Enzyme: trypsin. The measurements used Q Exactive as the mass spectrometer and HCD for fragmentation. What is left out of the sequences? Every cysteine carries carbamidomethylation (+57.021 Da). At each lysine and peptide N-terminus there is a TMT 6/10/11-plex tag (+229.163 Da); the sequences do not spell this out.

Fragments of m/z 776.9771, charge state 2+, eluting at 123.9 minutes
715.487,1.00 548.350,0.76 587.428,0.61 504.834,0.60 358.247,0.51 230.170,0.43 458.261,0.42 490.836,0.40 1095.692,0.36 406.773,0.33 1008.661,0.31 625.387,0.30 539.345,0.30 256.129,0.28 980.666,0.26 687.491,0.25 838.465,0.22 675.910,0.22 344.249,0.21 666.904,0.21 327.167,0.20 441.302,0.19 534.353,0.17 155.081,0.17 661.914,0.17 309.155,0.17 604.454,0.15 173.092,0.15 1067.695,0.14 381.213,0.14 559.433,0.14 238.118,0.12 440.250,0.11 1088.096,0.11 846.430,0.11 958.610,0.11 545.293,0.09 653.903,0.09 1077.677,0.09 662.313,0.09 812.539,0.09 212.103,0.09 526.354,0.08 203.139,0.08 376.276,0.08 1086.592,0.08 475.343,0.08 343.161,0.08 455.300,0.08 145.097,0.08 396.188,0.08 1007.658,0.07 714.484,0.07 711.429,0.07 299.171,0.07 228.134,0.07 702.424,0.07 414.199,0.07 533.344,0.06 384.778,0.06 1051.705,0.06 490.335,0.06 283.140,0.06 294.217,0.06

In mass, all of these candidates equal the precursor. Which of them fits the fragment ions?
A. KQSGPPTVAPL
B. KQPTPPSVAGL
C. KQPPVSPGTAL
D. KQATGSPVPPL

C. A count of matched b and y ions gives 4 for A, 5 for B, 14 for C and 4 for D.

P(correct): 0.99
Peak identities: 715.487 b2; 548.350 b6^2+; 587.428 b1; 504.834 b5^2+; 230.170 whole tag; 458.261 y5; 1095.692 b6; 1008.661 b5; 625.387 b8^2+; 539.345 b6-H2O^2+; 256.129 int. PGT; 980.666 a5; 687.491 a2; 838.465 y9; 675.910 b9^2+; 666.904 b9-H2O^2+; 327.167 int. PGTA; 155.081 int. PG; 173.092 int. TA; 1067.695 a6; 381.213 int. PPVS; 559.433 a1; 238.118 int. PGT-H2O; 440.250 y5-H2O; 545.293 y6; 1077.677 b6-H2O; 812.539 b3; 203.139 y2; 343.161 int. SPGT; 145.097 int. TA-CO; 711.429 b10^2+; 702.424 b10-H2O^2+